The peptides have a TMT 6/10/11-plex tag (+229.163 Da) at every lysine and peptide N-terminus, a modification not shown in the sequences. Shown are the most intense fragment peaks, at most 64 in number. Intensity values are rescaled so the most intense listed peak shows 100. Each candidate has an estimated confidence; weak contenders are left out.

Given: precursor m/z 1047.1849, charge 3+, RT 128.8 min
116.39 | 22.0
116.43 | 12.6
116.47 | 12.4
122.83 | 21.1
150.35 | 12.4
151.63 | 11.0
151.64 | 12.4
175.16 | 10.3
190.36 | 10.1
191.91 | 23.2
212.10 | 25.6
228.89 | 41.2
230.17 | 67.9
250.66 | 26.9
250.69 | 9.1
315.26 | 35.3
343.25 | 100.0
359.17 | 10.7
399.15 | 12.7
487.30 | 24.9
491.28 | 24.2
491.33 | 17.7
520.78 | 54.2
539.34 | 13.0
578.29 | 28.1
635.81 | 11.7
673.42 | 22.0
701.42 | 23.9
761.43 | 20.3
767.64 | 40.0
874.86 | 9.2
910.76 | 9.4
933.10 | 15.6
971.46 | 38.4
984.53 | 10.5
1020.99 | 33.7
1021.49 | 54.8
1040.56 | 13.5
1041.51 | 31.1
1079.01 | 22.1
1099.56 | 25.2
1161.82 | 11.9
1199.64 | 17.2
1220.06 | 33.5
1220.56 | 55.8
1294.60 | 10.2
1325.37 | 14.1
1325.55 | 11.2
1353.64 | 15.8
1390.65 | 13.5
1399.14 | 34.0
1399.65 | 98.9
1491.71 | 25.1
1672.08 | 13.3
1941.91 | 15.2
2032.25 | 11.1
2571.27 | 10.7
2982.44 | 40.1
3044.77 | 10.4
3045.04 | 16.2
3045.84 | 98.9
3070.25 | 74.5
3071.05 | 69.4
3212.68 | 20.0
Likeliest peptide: LPNFPADDVPMSLNEDDSREEYK, fairly confident
PTMs: only the fixed ones
Formula: C131[13C]8H213N31[15N]2O47S
Bond coverage: 10 of 22
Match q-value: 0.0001
Species: Lacticaseibacillus rhamnosus
Measured neutral mass: 3138.533 Da
Order taken from the database: P2-F4, P5-D7, P10-N14, S18-E21, Y22-K23
Assignments: b(1) (343.25); y(9) (1399.65); cleaved tag (230.17); y(19)(2+) M+1 (1220.56); y(15)(2+) M+1 (1021.49); y(6)(2+) (520.78); y(14)(2+) (971.46); a(1) (315.26); y(22)(2+) (1399.14); y(15)(2+) (1020.99); y(19)(2+) (1220.06); precursor-NH3(3+) (1041.51); y(7)(2+) (578.29); b(8) (1099.56); b(4) (701.42); a(4) (673.42); y(22)(3+) (933.10); y(14) (1941.91); y(6) (1040.56); y(22)-NH3(2+) (1390.65); y(2) (539.34); int(PADD) (399.15); y(8)(2+) (635.81); int(PNF) (359.17); b(7) (984.53)

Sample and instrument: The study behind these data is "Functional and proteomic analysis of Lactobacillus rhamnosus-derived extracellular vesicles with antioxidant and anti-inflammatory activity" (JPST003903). Taxonomy: Lacticaseibacillus rhamnosus. Vesicles lysed in 8 M urea, reduced with DTT, alkylated with iodoacetamide, trypsin digested, C18 desalted, TMT 6-plex labelled and pooled; nano-LC on PepMap C18 50 cm, 180 min gradient, Orbitrap Exploris 480. Recorded for this sample: strain: BS-Pro-8 (KCTC 15876BP); material: bacterial vesicles (extracellular vesicles and cell-derived vesicles, pooled); method: TMT 6-plex, nano-LC C18, Orbitrap Exploris 480; tmt channels: extracellular vesicles and cell-derived vesicles. Protease: trypsin. Frag. method: HCD.